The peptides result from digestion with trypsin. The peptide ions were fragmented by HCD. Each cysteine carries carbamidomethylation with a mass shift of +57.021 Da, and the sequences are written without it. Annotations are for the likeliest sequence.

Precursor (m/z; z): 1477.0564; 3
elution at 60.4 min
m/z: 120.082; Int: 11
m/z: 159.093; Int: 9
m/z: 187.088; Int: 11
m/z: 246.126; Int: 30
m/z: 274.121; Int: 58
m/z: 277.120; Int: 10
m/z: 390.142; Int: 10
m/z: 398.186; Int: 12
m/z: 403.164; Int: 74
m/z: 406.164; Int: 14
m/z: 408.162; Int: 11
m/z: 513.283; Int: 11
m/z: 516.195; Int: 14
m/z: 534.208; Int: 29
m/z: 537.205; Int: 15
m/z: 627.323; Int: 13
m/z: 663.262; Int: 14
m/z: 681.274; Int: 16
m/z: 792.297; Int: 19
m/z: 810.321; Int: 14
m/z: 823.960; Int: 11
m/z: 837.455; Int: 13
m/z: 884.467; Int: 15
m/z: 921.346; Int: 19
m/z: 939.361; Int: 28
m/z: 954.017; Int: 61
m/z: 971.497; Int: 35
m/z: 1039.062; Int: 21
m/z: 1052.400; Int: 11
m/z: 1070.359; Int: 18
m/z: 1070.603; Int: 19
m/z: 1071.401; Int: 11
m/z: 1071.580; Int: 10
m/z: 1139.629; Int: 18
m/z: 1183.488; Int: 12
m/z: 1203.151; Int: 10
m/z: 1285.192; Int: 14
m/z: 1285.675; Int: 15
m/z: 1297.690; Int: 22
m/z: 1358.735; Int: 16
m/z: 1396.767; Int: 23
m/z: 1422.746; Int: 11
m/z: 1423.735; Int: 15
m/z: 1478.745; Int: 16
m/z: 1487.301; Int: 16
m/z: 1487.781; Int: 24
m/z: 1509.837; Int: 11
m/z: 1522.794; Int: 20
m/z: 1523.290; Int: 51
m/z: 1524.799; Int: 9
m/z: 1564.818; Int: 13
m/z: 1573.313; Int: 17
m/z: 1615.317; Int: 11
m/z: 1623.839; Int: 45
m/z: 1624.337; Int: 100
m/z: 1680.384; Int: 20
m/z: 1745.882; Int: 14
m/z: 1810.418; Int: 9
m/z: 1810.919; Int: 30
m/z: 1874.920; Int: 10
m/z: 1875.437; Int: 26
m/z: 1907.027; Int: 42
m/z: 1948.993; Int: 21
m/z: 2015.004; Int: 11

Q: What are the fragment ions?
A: 513.283 y5+, 627.323 y6+, 884.467 y9+, 971.497 y10+, 1297.690 y13+, 1396.767 y14+, 1509.837 y15+, 823.960 y16++, 1907.027 y18+, 954.017 y18++, 1039.062 y20++, 1203.151 y23++, 1422.746 y26++, 1522.794 y28++, 1573.313 y29++, 1623.839 y30++, 1680.384 y31++, 1745.882 y32++, 1810.418 y33++, 1874.920 y34++, 274.121 b2+, 403.164 b3+, 534.208 b4+, 681.274 b5+, 810.321 b6+, 939.361 b7+, 1183.488 b9+, 1478.745 y27-NH3++, 1564.818 y29-NH3++, 1615.317 y30-NH3++, 516.195 b4-H2O+, 663.262 b5-H2O+, 792.297 b6-H2O+, 921.346 b7-H2O+, 1052.400 b8-H2O+, 246.126 a2+, 277.120 internal FE, 398.186 internal PYH, 406.164 internal FEE, 408.162 internal EMF, 537.205 internal EMFE, 120.082 imm(F), 159.093 imm(W), 1523.290 y28++ 13C, 1624.337 y30++ 13C, 1810.919 y33++ 13C, 1875.437 y34++ 13C

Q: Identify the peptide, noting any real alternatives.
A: SWEMFEEMITTAEEFYQSLGIPYHIVNIVSGSLNHAASK - confident